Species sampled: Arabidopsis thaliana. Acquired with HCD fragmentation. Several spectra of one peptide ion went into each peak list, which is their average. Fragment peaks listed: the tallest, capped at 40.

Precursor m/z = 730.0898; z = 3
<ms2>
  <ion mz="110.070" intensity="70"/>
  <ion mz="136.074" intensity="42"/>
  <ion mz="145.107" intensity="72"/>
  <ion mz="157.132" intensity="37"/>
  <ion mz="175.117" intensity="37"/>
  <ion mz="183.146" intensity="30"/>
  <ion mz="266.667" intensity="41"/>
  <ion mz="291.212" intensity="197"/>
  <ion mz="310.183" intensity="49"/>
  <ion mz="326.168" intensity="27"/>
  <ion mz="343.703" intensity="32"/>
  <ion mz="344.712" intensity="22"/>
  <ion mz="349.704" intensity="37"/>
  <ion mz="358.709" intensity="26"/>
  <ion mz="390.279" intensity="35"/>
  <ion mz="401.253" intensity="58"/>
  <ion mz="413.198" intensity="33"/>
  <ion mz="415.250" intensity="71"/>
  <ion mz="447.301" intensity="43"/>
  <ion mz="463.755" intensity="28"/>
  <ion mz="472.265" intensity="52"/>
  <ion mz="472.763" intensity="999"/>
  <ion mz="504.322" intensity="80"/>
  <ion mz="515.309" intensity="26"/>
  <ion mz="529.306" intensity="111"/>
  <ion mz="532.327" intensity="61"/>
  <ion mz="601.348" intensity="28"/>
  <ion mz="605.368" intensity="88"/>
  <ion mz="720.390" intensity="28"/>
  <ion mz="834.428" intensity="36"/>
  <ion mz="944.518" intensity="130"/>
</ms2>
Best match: [iTRAQ4plex]-K[iTRAQ4plex]DSPLDIIAINDTGGVK[iTRAQ4plex] (0.90) / [iTRAQ4plex]-K[iTRAQ4plex]DSPLDVVVINDTGGVK[iTRAQ4plex] (0.10)
The fragments do not clearly separate these candidates.
PTMs: an iTRAQ 4-plex tag on the N-terminus, an iTRAQ 4-plex tag on K1 and an iTRAQ 4-plex tag on K17
Chemical formula: C88[13C]9H166N23[15N]3O30
Calculated mass: 2187.2476 Da
Source protein: Glyceraldehyde-3-phosphate dehydrogenase GAPA1, chloroplastic (GAPA1, P25856)
Ions assigned, taking the likeliest candidate:
* 145.107 = whole tag
* 266.667 = b2^2
* 291.212 = y1
* 310.183 = b3^2
* 326.168 = int. PLD
* 349.704 = b4-18^2
* 358.709 = b4^2
* 390.279 = y2
* 413.198 = int. DSPL
* 415.250 = b5^2
* 447.301 = y3
* 463.755 = b6-18^2
* 472.763 = b6^2
* 504.322 = y4
* 529.306 = b7^2
* 532.327 = b2
* 601.348 = b3-18
* 605.368 = y5
* 720.390 = y6
* 834.428 = y7
* 944.518 = b6